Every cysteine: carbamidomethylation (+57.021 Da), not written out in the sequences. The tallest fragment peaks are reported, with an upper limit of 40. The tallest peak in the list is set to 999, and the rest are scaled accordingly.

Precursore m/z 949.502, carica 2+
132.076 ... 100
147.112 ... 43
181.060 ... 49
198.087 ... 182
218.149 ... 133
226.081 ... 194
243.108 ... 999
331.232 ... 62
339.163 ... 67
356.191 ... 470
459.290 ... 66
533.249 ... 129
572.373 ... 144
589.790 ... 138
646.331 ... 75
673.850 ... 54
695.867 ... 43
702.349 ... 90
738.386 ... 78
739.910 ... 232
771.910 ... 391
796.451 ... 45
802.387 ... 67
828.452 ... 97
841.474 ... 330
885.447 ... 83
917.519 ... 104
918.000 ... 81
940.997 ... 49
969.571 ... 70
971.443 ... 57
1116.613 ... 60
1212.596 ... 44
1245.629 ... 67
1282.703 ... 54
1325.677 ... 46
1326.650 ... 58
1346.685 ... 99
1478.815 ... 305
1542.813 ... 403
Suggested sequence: NQLPVTEM(+15.99)KPGDIGAIAK
Reliability: 99%
Modified residues: oxidation on M8 | Molecular formula: C82H140N22O27S | Observed mass: 1896.989 Da
Assignments: 147.112 = y1; 218.149 = y2; 226.081 = b2-NH3; 243.108 = b2; 331.232 = y3; 339.163 = b3-NH3; 356.191 = b3; 459.290 = y5; 572.373 = y6; 673.850 = y13²⁺; 702.349 = PVTEM(+15.99)K internal; 739.910 = y15-CH4SO²⁺; 771.910 = y15²⁺; 796.451 = y16-CH4SO²⁺; 828.452 = y16²⁺; 841.474 = y9; 940.997 = parent-NH3²⁺; 969.571 = y10; 1116.613 = y11; 1346.685 = y13; 1478.815 = y15-CH4SO; 1542.813 = y15

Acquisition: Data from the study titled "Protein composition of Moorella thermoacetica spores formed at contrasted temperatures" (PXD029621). Organism: Moorella thermoacetica ATCC 39073. The sample: strain: ATCC 39073; material: spores; treatment: sporulation at 55 °C; medium: meat liver agar; extract: total spore protein extract. Proteins were subjected to digestion with trypsin. Which instrument and fragmentation? Exactive Plus and HCD.